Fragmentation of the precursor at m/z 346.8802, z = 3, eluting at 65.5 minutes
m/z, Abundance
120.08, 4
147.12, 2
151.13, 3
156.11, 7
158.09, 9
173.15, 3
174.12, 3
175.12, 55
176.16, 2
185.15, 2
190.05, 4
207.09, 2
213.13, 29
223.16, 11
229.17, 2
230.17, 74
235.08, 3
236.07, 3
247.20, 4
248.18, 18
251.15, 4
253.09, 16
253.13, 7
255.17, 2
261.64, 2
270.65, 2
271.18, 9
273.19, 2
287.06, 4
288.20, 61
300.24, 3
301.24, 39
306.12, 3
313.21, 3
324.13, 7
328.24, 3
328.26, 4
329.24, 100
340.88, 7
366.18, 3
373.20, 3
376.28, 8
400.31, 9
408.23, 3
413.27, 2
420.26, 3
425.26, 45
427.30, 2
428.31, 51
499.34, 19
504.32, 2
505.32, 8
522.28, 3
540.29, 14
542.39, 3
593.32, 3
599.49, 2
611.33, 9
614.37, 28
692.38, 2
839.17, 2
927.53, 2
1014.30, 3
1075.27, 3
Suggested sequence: (tmt)-VVADHIR [near certain, 99%]
Modified residues: a TMT 6/10/11-plex tag on the N-terminus | Chemical formula: C43[13C]4H80N13[15N]O12 | Calculated mass: 1037.6185 Da | Share of listed intensity explained: 82% | Species: Homo sapiens | Precursor neutral mass: 1037.619 Da | Order not shown by the fragments: none
Assignments: 329.24 (b1), 230.17 (tag ion), 288.20 (y2), 175.12 (y1), 428.31 (b2), 425.26 (y3), 301.24 (a1), 213.13 (y3++), 614.37 (b4), 499.34 (b3), 253.09 (int DH), 540.29 (y4), 223.16 (int HI-CO), 158.09 (y1-NH3), 611.33 (y5), 400.31 (a2), 271.18 (y2-NH3), 340.88 (precursor-H2O+++), 324.13 (int ADH), 251.15 (int HI), 408.23 (y3-NH3), 366.18 (int DHI), 522.28 (y4-H2O), 593.32 (y5-H2O), 692.38 (y6-H2O), 270.65 (y4++), 261.64 (y4-H2O++)

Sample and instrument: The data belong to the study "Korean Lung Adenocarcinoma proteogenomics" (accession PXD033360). Organism: Homo sapiens. enzyme=trypsin. Note that the data were acquired on Q Exactive with HCD fragmentation.